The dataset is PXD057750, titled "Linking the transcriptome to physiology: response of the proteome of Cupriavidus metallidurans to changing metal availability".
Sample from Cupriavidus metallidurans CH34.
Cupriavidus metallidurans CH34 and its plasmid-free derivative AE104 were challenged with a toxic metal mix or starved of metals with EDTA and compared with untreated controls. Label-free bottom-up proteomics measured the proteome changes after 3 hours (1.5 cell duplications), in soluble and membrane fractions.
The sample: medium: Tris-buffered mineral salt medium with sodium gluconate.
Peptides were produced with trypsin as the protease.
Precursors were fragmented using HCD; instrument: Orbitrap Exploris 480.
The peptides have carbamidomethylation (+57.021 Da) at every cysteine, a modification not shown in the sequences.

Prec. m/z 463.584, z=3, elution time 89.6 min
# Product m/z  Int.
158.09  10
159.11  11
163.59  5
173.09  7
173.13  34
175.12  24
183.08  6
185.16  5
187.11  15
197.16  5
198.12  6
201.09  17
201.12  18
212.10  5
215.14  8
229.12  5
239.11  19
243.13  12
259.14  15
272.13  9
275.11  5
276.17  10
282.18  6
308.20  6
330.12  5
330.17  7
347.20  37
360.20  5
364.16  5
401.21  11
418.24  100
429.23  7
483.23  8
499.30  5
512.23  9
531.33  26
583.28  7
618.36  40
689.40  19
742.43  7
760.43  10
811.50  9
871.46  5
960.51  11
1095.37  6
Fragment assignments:
175.12,y1
276.17,y2
347.20,y3
418.24,y4
531.33,y5
618.36,y6
689.40,y7
760.43,y8
960.51,y10
187.11,b2
429.23,b4
158.09,y1-NH3
259.14,y2-NH3
401.21,y4-NH3
742.43,y8-H2O
871.46,y9-H2O
282.18,b3-H2O
159.11,a2
173.09,internal AT
173.13,internal SL-CO
183.08,internal EA-H2O
201.09,internal EA
201.12,internal SL
215.14,internal LE-CO
243.13,internal LE
272.13,internal AEA
Best match: VSLEAEAASLAATR
Estimated confidence: secure
Mods: none
Formula: C58H101N17O22
Monoisotopic mass: 1387.7307 Da
Explained intensity: 79%
From protein: Transcriptional regulator (GntR family) (Rmet_0833, Q1LQ57)
Organism: Cupriavidus metallidurans